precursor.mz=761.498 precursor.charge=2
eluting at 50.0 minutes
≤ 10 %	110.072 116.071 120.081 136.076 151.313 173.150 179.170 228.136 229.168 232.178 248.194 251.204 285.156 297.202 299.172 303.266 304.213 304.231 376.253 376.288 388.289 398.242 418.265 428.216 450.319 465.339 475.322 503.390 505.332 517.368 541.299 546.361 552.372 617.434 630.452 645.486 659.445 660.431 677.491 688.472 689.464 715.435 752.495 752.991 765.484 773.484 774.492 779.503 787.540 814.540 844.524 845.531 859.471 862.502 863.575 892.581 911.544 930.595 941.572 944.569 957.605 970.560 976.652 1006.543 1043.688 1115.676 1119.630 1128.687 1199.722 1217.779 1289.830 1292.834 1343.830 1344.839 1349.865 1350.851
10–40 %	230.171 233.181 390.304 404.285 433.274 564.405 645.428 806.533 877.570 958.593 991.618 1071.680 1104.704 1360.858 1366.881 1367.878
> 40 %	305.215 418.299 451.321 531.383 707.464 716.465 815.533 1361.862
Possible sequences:
  (+304.21)-LINAVE(+14.02)LK(+304.21), 90%
Modified residues: a TMTpro tag on the N-terminus, methylation on E6 and a TMTpro tag on K8
Molecular formula: C58[13C]14H126N12[15N]4O18
Monoisotopic mass: 1520.9787 Da
Explained intensity: 60%
Cleavages seen: 7 of 7
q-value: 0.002
Protein: Methionine--tRNA ligase, cytoplasmic (MARS1, P56192)
Protein positions: 424-431
Organism: Homo sapiens
Precursor neutral mass: 1520.981 Da
Residues the ladder does not order: none
Peak labels: 451.321 is y1 +K(+304.21) | 564.405 is y2 +L | 707.464 is y3 +E(+14.02) | 806.533 is y4 +V | 877.570 is y5 +A | 991.618 is y6 +N | 1104.704 is y7 +I | 418.299 is b1 +(+304.21)-L | 531.383 is b2 +I | 645.428 is b3 +N | 716.465 is b4 +A | 815.533 is b5 +V | 958.593 is b6 +E(+14.02) | 1071.680 is b7 +L | 941.572 is b6-NH3 | 390.304 is a1 | 503.390 is a2 | 617.434 is a3 | 688.472 is a4 | 787.540 is a5 | 930.595 is a6 | 1043.688 is a7 | 752.495 is p-H2O 2+ | 752.991 is p-NH3 2+ | 228.136 is int. IN | 285.156 is int. NAV | 299.172 is int. INA | 398.242 is int. INAV | 428.216 is int. NAVE(+14.02) | 305.215 is intact tag

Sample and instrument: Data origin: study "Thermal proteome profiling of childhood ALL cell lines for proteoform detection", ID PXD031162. Sampled organism(s): Homo sapiens. Sample conditions: material: cells; health: childhood B cell precursor acute lymphoblastic leukemia; extract: soluble protein after heat treatment; fraction: 56. Digestion of the proteins employed trypsin. Which instrument and fragmentation? Q Exactive HF and HCD.